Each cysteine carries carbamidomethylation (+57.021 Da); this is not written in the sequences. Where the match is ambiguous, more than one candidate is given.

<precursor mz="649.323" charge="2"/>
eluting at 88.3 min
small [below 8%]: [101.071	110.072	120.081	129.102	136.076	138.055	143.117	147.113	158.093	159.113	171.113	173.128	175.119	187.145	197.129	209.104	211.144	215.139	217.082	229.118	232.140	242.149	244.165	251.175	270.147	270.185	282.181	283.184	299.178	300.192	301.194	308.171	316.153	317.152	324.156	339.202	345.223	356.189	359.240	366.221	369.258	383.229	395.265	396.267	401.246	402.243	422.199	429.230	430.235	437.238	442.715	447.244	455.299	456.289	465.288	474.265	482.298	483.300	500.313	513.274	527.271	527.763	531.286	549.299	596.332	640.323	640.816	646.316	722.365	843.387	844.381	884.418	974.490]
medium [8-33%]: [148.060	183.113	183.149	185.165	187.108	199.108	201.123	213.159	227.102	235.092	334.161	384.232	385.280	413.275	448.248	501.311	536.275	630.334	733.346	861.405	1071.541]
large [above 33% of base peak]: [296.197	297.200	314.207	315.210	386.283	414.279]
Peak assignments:
175.119  y1 +R
359.240  y3 +AL
474.265  y4 +D
646.316  y6 +GD
733.346  y7 +S
861.405  y8 +Q
974.490  y9 +I
1071.541  y10 +P
536.275  y10²⁺
227.102  b2 +PE
324.156  b3 +P
437.238  b4 +I
158.093  y1-NH3
843.387  y8-H2O
844.381  y8-NH3
422.199  y8-H2O²⁺
527.271  y10-H2O²⁺
527.763  y10-NH3²⁺
199.108  a2
640.323  prec-H2O²⁺
101.071  Imm-Q
Top candidate: PEPIQSGDDALR [confident]
Modified residues: none
Explained intensity: 17%
Measured neutral mass: 1296.631 Da

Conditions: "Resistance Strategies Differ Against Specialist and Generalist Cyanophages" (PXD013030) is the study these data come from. Conditions of this sample: organism: Synechococcus; treatment: cyanophage infection. The peptides result from digestion with trypsin. Fragmentation: HCD; instrument: Q Exactive.